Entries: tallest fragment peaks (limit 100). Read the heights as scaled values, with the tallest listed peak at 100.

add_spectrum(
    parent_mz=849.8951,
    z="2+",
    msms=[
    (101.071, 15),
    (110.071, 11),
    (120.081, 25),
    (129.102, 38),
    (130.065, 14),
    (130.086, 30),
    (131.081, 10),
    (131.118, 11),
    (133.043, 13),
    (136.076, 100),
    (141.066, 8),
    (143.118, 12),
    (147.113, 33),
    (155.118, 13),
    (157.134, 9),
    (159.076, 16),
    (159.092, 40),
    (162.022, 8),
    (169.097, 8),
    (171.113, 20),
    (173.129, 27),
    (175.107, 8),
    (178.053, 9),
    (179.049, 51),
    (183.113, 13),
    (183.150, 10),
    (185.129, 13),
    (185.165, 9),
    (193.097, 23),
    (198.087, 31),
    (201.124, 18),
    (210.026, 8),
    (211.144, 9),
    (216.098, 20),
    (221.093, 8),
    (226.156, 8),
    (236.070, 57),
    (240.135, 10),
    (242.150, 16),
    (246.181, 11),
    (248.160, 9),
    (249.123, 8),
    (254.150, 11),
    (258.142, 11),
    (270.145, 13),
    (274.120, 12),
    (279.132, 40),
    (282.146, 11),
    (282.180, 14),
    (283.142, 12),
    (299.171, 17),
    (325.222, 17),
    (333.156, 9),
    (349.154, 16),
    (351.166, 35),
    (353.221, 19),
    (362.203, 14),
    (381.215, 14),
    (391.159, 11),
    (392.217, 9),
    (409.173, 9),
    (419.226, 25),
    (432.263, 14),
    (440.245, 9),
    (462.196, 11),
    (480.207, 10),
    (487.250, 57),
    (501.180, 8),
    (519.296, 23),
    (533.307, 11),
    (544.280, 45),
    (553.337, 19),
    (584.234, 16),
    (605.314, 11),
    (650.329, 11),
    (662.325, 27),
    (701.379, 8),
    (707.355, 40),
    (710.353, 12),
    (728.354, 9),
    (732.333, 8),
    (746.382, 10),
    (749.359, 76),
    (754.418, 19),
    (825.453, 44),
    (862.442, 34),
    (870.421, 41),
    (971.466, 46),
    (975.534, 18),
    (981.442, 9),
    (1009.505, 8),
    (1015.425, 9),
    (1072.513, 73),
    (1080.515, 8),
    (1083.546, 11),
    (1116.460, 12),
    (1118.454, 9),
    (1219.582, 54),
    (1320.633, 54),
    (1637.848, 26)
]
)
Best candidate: ASGYTFTTYGMSWVK
Chance of being right: 99%
Elemental formula: C79H111N17O23S; Calculated monoisotopic mass: 1697.7759 Da; Mass error: -0.2 ppm; Share of listed intensity explained: 37%; Bonds covered: 13 of 14; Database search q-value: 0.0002; Protein match: Immunoglobulin heavy variable V9-3 (Ighv9-3, A0A0B4J1J5); Protein positions: 43-57; Residues the ladder does not order: A1-S2
Fragment annotation: 120.081 immonium F, 129.102 y1-H2O, 130.086 y1-NH3, 131.081 a2, 136.076 immonium Y, 141.066 b2-H2O, 147.113 y1, 159.076 b2, 159.092 immonium W, 198.087 b3-H2O, 216.098 b3, 246.181 y2, 409.173 internal SGYT, 432.263 y3, 462.196 b5-H2O, 480.207 b5, 519.296 y4, 650.329 y5, 707.355 y6, 870.421 y7, 971.466 y8, 1072.513 y9, 1219.582 y10, 1320.633 y11

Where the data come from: The sample is from Mus musculus. Cleavage enzyme: trypsin. The peak lists were processed by MaxQuant, which moves fragments of known charge to their 1+ m/z.